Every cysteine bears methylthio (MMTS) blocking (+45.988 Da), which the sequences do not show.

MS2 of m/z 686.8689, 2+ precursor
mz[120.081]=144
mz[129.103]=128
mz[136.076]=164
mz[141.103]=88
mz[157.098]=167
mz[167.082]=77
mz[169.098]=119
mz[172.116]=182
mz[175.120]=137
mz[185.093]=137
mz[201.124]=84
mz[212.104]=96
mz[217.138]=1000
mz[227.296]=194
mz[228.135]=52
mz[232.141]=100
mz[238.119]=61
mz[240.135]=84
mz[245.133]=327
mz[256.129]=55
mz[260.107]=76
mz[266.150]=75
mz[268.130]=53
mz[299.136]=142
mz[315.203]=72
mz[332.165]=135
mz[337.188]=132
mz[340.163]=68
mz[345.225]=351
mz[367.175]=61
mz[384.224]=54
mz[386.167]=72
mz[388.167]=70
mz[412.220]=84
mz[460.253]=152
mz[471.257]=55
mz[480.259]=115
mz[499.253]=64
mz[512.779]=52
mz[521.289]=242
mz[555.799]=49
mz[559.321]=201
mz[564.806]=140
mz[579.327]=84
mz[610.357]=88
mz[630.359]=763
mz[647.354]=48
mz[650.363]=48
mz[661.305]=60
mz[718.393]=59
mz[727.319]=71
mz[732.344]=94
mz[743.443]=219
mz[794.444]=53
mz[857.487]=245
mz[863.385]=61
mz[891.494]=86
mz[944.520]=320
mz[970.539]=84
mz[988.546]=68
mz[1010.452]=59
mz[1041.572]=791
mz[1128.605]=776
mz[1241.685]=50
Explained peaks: 175.120 = y1 +R, 232.141 = y2 +G, 345.225 = y3 +I, 460.253 = y4 +D, 559.321 = y5 +V, 630.359 = y6 +A, 743.443 = y7 +I, 857.487 = y8 +N, 944.520 = y9 +S, 1041.572 = y10 +P, 521.289 = y10^2, 1128.605 = y11 +S, 564.806 = y11^2, 1241.685 = y12 +I, 245.133 = b2 +MI, 332.165 = b3 +S, 512.779 = y10-17^2, 555.799 = y11-18^2, 217.138 = a2, 157.098 = internal-SP-28, 167.082 = internal-SP-18, 185.093 = internal-SP, 201.124 = internal-IS, 228.135 = internal-NI, 299.136 = internal-PSN, 386.167 = internal-SPSN, 412.220 = internal-PSNI
Proposed peptides: {"MISPSNIAVDIGR": "near certain, 99%"}
Mods: none | Molecular formula: C58H101N17O19S | Theoretical neutral mass: 1371.7180 Da | Mass error: +3.8 ppm | Intensity explained: 68% | Cleavages seen: 12 of 12 | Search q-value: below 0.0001 | Protein match: Geranylgeranyl diphosphate reductase, chloroplastic (CHLP, Q9CA67) | Position in protein: 122-134 | Precursor neutral mass: 1371.723 Da | Residues whose order the peaks leave open: none

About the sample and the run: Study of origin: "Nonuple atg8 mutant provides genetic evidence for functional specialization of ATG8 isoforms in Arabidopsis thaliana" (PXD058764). Species of origin: Arabidopsis thaliana. Sample conditions: strain: Col-0; material: seedlings, 7-day-old; extract: streptavidin pull-down of biotinylated proteins, on-bead trypsin digest. Digested with trypsin. MS instrument: Orbitrap Exploris 480 | fragmentation: HCD.